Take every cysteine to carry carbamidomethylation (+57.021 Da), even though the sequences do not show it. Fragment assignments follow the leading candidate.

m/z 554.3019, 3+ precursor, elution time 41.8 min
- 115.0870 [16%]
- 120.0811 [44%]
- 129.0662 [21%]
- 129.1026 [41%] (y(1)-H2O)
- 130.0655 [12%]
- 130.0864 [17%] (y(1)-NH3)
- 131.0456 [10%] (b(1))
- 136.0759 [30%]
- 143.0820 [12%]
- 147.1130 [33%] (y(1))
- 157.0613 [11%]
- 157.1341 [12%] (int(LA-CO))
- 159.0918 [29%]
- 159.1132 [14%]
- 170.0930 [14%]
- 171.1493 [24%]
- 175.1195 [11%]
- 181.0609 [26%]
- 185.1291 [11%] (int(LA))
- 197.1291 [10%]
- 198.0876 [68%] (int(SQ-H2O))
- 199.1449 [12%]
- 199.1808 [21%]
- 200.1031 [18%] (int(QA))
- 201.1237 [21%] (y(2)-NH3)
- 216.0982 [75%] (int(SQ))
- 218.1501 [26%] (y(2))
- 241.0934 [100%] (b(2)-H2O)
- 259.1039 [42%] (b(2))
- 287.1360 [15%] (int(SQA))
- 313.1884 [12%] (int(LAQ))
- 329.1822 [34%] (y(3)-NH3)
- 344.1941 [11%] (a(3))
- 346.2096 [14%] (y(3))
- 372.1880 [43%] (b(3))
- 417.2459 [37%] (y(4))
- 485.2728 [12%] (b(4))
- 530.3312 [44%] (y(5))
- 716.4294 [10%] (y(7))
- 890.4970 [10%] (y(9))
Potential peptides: {"(carb)-SQILSQASSSVLAQAK": "90%"}
Modified residues: carbamylation on the N-terminus
Formula: C69H121N21O26
Monoisotopic mass: 1659.8792 Da
Mass error: +2.8 ppm
Matched intensity: 70%
Bonds covered: 11 of 15
Precursor neutral mass: 1659.884 Da
Residues whose order the peaks leave open: S5-A7, S10-V11

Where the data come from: Organism(s): Vibrio anguillarum. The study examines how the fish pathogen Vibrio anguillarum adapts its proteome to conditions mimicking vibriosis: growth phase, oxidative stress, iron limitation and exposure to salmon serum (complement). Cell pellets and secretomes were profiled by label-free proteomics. Cleaved with trypsin. Fragmentation: HCD; instrument: Q Exactive.